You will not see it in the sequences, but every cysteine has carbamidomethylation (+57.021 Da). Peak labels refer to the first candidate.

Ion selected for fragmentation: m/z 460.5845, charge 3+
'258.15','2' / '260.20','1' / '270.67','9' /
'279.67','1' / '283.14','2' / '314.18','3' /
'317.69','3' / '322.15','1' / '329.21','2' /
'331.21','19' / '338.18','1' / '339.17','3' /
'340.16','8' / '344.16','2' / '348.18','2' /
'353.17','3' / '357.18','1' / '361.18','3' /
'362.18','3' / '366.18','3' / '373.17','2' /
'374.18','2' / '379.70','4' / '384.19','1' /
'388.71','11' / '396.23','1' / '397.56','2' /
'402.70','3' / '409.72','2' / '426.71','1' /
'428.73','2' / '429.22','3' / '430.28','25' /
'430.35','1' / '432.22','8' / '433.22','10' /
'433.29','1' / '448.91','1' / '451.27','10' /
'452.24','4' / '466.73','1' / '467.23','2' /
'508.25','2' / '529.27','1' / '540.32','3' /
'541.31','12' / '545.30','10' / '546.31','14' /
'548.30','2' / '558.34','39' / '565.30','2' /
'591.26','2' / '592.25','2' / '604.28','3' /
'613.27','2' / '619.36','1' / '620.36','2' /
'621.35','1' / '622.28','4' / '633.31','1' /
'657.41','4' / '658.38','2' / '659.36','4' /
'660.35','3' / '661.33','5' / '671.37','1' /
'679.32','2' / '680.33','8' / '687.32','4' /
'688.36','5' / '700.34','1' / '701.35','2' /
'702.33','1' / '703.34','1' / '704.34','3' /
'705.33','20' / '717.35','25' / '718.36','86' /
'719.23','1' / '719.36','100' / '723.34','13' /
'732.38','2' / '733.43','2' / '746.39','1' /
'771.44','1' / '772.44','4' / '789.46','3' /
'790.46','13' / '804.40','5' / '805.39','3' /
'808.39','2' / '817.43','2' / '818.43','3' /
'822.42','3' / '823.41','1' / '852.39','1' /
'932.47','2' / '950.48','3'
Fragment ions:
331.21	y3
430.28	y4
558.34	y5
279.67	y5++
657.41	y6
329.21	y6++
340.16	b3
508.25	b5
283.14	b6++
622.28	b7
723.34	b8
362.18	b8++
822.42	b9
950.48	b10
314.18	y3-NH3
541.31	y5-NH3
322.15	b3-H2O
604.28	b7-H2O
705.33	b8-H2O
353.17	b8-H2O++
804.40	b9-H2O
402.70	b9-H2O++
932.47	b10-H2O
466.73	b10-H2O++
467.23	b10-NH3++
384.19	internal-PAGGT
Putative IDs:
1) THTPAGGTVQVVGR (prob. 0.99)
Calculated monoisotopic mass: 1378.7317 Da | Precursor mass error: -0.0 ppm | Bond coverage: 8 of 13 | Source protein: Glycogen debranching enzyme GlgX (glgX, Q1DC37) | Protein positions: 689-702 | Species: Myxococcus xanthus | Observed mass: 1378.732 Da | Order not fixed by the main ion series: T1-T3, P4-A5, V12-R14
Likely also present: TVGDIAEGR, 2+, precursor 459.24. Ions: b3 258.15, y3 361.18, b4 373.17, y4 432.22, y5 545.30, y7 717.35

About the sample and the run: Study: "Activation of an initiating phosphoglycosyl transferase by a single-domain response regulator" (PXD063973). Sample organism: Myxococcus xanthus DK 1622. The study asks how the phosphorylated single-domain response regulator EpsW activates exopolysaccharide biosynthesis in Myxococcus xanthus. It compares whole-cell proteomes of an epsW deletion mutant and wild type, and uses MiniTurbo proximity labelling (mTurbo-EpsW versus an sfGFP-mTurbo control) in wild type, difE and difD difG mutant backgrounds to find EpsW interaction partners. Conditions of this sample: strain: DK1622 background; material: cells. Enzyme used for proteolysis: trypsin. The spectra come from Orbitrap Exploris 480, and fragmentation was by HCD.